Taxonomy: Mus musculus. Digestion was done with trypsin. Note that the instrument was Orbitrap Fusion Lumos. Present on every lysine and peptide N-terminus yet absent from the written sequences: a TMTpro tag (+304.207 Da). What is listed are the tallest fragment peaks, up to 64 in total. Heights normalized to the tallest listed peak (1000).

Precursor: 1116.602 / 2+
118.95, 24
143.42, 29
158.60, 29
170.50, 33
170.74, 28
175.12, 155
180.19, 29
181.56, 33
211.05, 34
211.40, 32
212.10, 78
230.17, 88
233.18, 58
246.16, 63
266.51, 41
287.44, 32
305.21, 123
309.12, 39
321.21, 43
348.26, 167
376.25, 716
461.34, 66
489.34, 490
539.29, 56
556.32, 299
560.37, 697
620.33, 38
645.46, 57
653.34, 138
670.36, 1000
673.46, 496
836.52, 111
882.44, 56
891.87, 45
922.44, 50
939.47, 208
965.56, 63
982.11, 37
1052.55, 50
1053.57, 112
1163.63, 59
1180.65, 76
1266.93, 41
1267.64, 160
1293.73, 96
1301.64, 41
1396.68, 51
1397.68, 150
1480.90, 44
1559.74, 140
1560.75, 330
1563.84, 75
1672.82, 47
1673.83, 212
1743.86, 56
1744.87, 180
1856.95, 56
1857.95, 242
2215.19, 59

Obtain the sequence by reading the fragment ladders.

Neutral mass 2231.189 Da (precursor m/z 1116.602, 2+).

Starting from water plus a proton (19.018), the y series reads from the C-terminus:
y1 175.12: +156.10 = R
y2 246.16: +71.04 = A
y? 556.32: +310.16 = a gap (residues unknown)
y? 670.36: +114.04 = N
y? 882.44: +212.08 = perhaps D + P (order unknown)
y? 939.47: +57.03 = G
y? 1052.55: +113.08 = L/I
y? 1267.64: +215.09 = perhaps N + T, or Q + S (order unknown)
y? 1396.68: +129.04 = E
y? 1559.74: +163.06 = Y
y? 1672.82: +113.08 = L/I
y? 1743.86: +71.04 = A
y? 1856.95: +113.09 = L/I
Difference between MH+ and the last y ion: 375.25 = A with the terminal +304.21

With a proton (1.007) as the starting point, the b ladder from the N-terminus reads:
b1 376.25: +375.24 = A with the terminal +304.21
b2 489.34: +113.09 = L/I
b3 560.37: +71.03 = A
b4 673.46: +113.09 = L/I
b5 836.52: +163.06 = Y
b6 965.56: +129.04 = E
b8 1180.65: +215.09 = perhaps N + T, or Q + S (order unknown)
b9 1293.73: +113.08 = L/I

Combined: ALALYE[215.09]LG[212.08]N[310.16]AR. These steps give only the mass of each gap. Read L as L or I.

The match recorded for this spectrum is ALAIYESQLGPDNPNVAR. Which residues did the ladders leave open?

The gap of 215.09 is SQ, calculated 215.091.
The gap of 212.08 is PD, calculated 212.080.
The gap of 310.16 is PNV, calculated 310.164.
Calculated mass 2231.187 Da; observed 2231.189 Da.

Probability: 99%
Fragment assignments: [(670.36, "y6"), (376.25, "b1"), (560.37, "b3"), (673.46, "b4"), (489.34, "b2"), (556.32, "y5"), (939.47, "y9"), (348.26, "a1"), (1267.64, "y12"), (175.12, "y1"), (1559.74, "y14"), (653.34, "y6-NH3"), (305.21, "intact tag"), (836.52, "b5"), (1293.73, "b9"), (212.10, "int(NP)"), (1180.65, "b8"), (461.34, "a2"), (246.16, "y2"), (965.56, "b6"), (1163.63, "b8-NH3"), (645.46, "a4"), (882.44, "y8"), (1743.86, "y16"), (1856.95, "y17"), (539.29, "y5-NH3"), (1396.68, "y13"), (922.44, "y9-NH3"), (1052.55, "y10"), (1672.82, "y15")]